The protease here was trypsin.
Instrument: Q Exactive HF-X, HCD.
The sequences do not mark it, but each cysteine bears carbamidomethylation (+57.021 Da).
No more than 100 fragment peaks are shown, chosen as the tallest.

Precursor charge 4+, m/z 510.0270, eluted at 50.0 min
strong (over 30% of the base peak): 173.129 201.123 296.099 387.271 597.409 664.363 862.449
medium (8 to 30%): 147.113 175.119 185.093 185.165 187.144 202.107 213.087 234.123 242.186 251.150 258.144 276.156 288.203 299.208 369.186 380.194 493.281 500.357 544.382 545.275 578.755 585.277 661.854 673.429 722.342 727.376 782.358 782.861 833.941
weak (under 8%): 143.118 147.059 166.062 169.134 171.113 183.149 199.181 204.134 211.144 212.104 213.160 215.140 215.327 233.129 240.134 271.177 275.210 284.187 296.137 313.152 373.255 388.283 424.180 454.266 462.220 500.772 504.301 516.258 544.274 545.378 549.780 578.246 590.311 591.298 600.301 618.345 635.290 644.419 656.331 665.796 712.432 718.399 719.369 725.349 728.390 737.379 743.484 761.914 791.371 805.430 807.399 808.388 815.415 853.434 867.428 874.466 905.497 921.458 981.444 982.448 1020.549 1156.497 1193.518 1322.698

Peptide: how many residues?
A total of 20 residues.

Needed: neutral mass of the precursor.
Take the m/z, subtract 1.00728, multiply what remains by 4, and you get 2036.079 Da.

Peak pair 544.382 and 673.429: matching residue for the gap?
The gap equals 129.047 and corresponds to glutamate (E), which has a residue mass of 129.043.

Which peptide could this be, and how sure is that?
SLIGGSSLSSKDTMEGVLKK 99%

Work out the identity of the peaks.
147.113 = y1, 275.210 = y2, 544.382 = y5, 673.429 = y6, 1020.549 = y9, 618.345 = y11^2+, 1322.698 = y12, 661.854 = y12^2+, 718.399 = y13^2+, 761.914 = y14^2+, 805.430 = y15^2+, 833.941 = y16^2+, 862.449 = y17^2+, 201.123 = b2, 853.434 = y17-H2O^2+, 500.772 = b11-NH3^2+, 173.129 = a2